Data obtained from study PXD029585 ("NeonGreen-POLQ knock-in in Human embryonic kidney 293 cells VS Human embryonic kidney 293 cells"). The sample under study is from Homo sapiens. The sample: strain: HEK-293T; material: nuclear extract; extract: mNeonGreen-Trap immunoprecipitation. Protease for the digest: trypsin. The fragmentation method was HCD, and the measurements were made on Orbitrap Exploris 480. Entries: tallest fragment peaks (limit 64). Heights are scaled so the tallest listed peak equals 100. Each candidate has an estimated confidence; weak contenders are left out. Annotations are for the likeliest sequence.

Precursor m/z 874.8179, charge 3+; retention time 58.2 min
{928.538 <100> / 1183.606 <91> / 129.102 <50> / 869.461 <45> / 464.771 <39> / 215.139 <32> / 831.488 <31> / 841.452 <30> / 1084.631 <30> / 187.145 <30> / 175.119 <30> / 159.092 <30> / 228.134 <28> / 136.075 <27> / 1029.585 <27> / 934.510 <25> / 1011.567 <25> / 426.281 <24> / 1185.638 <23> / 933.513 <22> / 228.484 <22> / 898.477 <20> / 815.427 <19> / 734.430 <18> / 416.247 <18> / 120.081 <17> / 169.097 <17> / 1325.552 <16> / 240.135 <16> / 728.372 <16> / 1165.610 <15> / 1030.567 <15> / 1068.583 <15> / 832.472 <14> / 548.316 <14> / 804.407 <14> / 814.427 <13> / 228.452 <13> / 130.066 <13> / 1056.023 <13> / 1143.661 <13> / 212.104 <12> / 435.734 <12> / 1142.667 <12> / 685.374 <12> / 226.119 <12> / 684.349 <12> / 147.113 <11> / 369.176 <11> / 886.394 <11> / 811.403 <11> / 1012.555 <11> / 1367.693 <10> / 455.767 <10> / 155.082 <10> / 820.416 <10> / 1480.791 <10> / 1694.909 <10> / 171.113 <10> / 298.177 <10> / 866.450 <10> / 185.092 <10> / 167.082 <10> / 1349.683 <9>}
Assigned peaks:
147.113,y1 +K
734.430,y7
831.488,y8 +P
416.247,y8++
928.538,y9 +P
464.771,y9++
1029.585,y10 +T
1142.667,y11 +L
728.372,b7
841.452,b8 +L
898.477,b9 +G
1011.567,b10 +L
1068.583,b11 +G
1183.606,b12 +D
1367.693,b14 +PS
684.349,b14++
1480.791,b15 +L
1694.909,b17 +LT
129.102,y1-H2O
1012.555,y10-NH3
1165.610,b12-H2O
1349.683,b14-H2O
155.082,int PG
167.082,int PS-H2O
171.113,int LG
185.092,int PS
187.145,int LT-CO
215.139,int LT
226.119,int PGA
228.134,int GLG
298.177,int PSL
1143.661,y11 M+1
Best match: RAQGDSLLGLGDPSLLTPPPGAKPHK
Chance of being right: 99%
Close rivals: none
Mods: none
Molecular formula: C116H192N34O35
Calculated monoisotopic mass: 2621.4289 Da
Precursor error: +1.1 ppm
Explained intensity: 57%
Organism: Homo sapiens